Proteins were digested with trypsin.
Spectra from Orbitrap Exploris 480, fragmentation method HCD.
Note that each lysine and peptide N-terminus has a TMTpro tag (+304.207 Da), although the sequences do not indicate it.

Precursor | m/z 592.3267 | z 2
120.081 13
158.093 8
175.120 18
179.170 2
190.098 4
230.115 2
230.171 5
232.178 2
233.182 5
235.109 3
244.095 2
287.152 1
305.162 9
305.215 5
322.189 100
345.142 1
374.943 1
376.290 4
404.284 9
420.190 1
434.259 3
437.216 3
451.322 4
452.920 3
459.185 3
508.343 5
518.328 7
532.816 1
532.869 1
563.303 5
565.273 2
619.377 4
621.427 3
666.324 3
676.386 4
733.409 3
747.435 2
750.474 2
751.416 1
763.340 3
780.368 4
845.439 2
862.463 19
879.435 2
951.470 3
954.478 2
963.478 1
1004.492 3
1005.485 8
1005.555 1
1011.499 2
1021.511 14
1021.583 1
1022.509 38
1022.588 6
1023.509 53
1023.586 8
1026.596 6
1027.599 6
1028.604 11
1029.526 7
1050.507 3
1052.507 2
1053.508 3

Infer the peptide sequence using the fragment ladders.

Converting the precursor at m/z 592.3267 (2+) to neutral mass gives 1182.639 Da.

y-ion series, C-terminus onward, starting at 19.018 (water plus a proton):
y1 175.120: +156.102 = R
y2 322.189: +147.069 = F
y3 437.216: +115.027 = D
y4 565.273: +128.057 = Q
y5 666.324: +101.051 = T
y6 780.368: +114.044 = N
The last y ion falls 403.28 short of MH+, which corresponds to V with the terminal +304.21

Start at 1.007 (a proton) and follow the b series from the N-terminus:
b1 404.284: +403.277 = V with the terminal +304.21
b2 518.328: +114.044 = N
b3 619.377: +101.049 = T
b4 747.435: +128.058 = Q
b5 862.463: +115.028 = D
What is left from the last b ion to MH+ less water: 303.17 = a gap (could be F + R, in either order)

VNTQDFR, calculated mass 1182.632 Da, is the peptide that was matched.

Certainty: 0.99
Matched peaks: 322.19 y2, 862.46 b5, 175.12 y1, 120.08 F immonium, 305.16 y2-NH3, 404.28 b1, 158.09 y1-NH3, 518.33 b2, 305.22 cleaved tag, 619.38 b3, 376.29 a1, 780.37 y6, 763.34 y6-NH3, 666.32 y5, 437.22 y3, 459.19 NTQD internal, 747.44 b4, 565.27 y4, 845.44 b5-NH3, 230.12 TQ internal, 244.10 QD internal, 420.19 y3-NH3, 345.14 TQD internal